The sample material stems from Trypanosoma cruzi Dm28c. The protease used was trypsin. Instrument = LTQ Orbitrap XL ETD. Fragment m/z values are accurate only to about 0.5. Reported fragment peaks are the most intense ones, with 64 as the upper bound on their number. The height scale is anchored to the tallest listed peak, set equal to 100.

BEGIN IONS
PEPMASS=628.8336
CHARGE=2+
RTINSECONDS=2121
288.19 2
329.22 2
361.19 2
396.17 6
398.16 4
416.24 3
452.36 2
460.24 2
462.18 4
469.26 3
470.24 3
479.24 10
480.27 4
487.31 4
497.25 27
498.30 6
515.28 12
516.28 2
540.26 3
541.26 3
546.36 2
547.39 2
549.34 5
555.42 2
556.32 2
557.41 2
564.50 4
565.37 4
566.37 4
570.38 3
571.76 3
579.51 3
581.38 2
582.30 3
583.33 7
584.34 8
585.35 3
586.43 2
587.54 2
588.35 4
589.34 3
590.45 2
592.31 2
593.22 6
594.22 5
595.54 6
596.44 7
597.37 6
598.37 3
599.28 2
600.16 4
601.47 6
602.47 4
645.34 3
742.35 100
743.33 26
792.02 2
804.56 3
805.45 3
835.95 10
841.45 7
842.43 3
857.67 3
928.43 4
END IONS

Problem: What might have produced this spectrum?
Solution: AGVTSVPGQVGER, probability 99%

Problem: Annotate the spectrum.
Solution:
361.19 → y3 +GER
460.24 → y4 +V
588.35 → y5 +Q
645.34 → y6 +G
742.35 → y7 +P
841.45 → y8 +V
928.43 → y9 +S
329.22 → b4
416.24 → b5 +S
515.28 → b6 +V
398.16 → b5-H2O
497.25 → b6-H2O
498.30 → b6-H2O 13C
516.28 → b6 13C
743.33 → y7 13C
842.43 → y8 13C

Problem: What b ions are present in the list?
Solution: b4, b5 and b6.

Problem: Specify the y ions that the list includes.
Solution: y3, y4, y5, y6, y7, y8 and y9.

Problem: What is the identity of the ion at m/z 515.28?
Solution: At m/z 515.28 the ion is b6, which denotes the first 6 residues (AGVTSV), charge 1+.

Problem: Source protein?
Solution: V-type proton ATPase subunit a (C3747_21g206, A0A2V2X7W1), residues 80 to 92; the same sequence is also encoded elsewhere (other genes: 3).